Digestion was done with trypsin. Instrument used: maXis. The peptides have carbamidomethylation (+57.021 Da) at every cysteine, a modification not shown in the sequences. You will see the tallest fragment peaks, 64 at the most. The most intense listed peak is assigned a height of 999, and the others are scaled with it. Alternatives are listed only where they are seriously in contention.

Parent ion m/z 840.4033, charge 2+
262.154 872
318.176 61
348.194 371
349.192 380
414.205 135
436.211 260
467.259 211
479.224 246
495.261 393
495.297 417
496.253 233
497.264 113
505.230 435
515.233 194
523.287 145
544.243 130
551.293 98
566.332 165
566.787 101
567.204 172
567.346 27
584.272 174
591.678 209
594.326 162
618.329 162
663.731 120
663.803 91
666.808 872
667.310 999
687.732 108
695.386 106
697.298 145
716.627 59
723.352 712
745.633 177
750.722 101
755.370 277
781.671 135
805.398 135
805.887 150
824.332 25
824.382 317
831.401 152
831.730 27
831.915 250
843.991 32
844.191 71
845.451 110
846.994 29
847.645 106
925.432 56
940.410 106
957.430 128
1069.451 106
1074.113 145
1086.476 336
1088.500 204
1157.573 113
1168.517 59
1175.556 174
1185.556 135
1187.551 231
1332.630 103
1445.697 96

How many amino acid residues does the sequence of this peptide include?
14 residues in total.

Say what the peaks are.
  262.154 y(2)
  505.230 y(4)
  618.329 y(5)
  755.370 y(6)
  957.430 y(8)
  479.224 y(8)++
  1086.476 y(9)
  1185.556 y(10)
  1332.630 y(11)
  666.808 y(11)++
  1445.697 y(12)
  723.352 y(12)++
  348.194 b(3)
  495.261 b(4)
  594.326 b(5)
  925.432 b(8)
  1175.556 b(10)
  940.410 y(8)-NH3
  1069.451 y(9)-NH3
  1168.517 y(10)-NH3
  584.272 y(10)-H2O++
  1157.573 b(10)-H2O
  566.332 a(5)
  831.401 precursor-H2O++
  523.287 int(YIFV)
  667.310 y(11)++ 13C

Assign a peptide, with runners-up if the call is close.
{"AYIFVEDSHIQDSR": 0.99}